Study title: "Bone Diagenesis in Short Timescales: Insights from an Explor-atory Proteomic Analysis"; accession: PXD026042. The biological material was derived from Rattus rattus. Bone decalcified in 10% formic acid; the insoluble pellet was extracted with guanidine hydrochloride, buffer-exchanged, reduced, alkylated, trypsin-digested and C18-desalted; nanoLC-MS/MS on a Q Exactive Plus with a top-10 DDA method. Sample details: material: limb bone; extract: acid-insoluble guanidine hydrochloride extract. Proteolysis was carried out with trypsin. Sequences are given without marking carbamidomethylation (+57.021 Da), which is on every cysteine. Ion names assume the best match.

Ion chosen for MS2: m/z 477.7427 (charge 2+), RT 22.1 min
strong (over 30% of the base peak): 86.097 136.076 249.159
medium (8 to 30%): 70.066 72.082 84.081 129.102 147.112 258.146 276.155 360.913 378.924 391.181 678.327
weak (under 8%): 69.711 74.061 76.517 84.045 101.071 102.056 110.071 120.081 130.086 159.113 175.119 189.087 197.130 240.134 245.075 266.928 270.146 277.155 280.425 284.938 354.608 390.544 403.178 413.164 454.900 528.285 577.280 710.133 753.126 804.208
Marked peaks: 147.112 [y1] | 276.155 [y2] | 391.181 [y3] | 577.280 [y5] | 678.327 [y6] | 277.155 [b2] | 129.102 [y1-H2O] | 130.086 [y1-NH3] | 258.146 [y2-H2O] | 249.159 [a2] | 189.087 [internal-TS] | 245.075 [internal-DE] | 403.178 [internal-TSVD] | 72.082 [immonium V] | 74.061 [immonium T] | 84.045 [immonium E-H2O] | 84.081 [immonium K-NH3] | 86.097 [immonium L/I] | 102.056 [immonium E] | 136.076 [immonium Y]
Matches:
1. YLTSVDEK [98%]
Elemental formula: C42H67N9O16
Calculated monoisotopic mass: 953.4706 Da
Intensity explained: 74%
Protein match: Apolipoprotein C-II (Apoc2, G3V8D4)
Specificity: one end was not made by the enzyme
Stretches of unproven order: Y1-L2, S4-V5